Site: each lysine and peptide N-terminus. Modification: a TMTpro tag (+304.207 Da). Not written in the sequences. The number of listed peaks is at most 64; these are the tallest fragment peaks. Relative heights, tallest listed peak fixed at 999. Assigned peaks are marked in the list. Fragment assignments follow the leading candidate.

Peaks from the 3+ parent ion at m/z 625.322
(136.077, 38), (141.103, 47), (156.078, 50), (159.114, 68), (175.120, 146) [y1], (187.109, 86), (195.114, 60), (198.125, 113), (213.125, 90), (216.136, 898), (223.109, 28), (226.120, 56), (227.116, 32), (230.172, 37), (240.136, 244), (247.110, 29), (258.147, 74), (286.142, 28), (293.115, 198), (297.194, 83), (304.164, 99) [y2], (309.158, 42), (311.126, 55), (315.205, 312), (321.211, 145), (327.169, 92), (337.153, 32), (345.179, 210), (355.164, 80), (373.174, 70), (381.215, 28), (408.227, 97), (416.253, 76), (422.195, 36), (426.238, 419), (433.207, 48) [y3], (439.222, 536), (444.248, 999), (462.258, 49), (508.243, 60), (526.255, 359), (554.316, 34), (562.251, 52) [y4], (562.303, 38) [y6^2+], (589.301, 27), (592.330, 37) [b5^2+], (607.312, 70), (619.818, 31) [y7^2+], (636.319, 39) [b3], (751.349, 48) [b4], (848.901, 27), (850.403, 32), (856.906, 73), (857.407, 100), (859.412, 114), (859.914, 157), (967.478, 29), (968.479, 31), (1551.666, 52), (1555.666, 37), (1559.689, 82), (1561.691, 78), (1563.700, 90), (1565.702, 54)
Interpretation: SEDDKEEEER 90%
Molecular formula: C64[13C]14H126N16[15N]4O32; Calculated monoisotopic mass: 1872.9198 Da; Cleavages seen: 7 of 9; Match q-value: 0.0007; Taxon: Mus musculus

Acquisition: The sample was obtained from Mus musculus. Sample conditions: run type: fraction series; material: hippocampus; fraction: 8. Protease used: trypsin. Note that the data were acquired on Orbitrap Exploris 480 with HCD fragmentation.